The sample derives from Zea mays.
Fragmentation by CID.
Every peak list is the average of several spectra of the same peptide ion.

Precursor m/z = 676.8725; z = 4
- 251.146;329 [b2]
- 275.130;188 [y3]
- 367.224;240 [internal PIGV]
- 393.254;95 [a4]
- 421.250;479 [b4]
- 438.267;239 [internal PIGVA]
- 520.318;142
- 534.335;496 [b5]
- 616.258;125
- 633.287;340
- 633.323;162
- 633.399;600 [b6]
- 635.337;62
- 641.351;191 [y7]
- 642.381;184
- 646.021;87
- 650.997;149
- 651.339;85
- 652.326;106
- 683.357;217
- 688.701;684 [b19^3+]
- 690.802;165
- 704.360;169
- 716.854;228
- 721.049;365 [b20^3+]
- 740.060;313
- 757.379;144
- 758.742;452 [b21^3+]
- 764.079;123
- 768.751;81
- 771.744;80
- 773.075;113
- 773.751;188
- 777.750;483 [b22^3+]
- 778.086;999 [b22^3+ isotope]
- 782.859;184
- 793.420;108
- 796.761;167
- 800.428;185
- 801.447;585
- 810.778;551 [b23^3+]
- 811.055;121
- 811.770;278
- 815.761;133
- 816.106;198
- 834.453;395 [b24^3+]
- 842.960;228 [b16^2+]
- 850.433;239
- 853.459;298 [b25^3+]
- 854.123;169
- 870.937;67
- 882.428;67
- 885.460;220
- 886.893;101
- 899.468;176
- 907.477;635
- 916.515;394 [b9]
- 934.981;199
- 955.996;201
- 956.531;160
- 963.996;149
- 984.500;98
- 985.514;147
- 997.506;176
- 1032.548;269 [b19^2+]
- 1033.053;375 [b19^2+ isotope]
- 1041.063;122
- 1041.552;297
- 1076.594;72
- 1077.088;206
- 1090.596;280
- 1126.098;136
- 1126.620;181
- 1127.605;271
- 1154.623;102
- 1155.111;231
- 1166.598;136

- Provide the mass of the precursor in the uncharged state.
  That works out to 2703.461 Da: (m/z − 1.00728) × 4.

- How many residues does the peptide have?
  26 residues in total.

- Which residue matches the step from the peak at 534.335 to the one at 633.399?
  The interval measures 99.064 and matches valine (V), residue mass 99.068.

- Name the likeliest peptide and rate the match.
  IHGLIVPADGPHHVQILHEPIGVAGQ (0.99)

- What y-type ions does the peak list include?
  y3 and y7.

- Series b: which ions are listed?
  b2, b4, b5, b6, b9, b16, b19, b20, b21, b22, b23, b24 and b25.